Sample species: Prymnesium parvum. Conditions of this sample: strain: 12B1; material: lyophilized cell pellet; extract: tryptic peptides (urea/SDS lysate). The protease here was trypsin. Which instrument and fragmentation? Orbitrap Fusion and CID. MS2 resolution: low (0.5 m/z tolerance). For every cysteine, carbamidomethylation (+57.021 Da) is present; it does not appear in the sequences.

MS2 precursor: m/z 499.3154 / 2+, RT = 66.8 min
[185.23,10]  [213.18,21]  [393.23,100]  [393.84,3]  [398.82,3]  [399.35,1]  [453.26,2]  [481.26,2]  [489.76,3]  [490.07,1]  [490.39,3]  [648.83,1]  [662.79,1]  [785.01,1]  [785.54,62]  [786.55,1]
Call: IVPVEITVK (60%)
Precursor neutral mass: 996.616 Da
What each peak is: 185.23 a2, 213.18 b2, 393.23 y7++, 490.39 prec-H2O++, 785.54 y7, 786.55 y7 iso1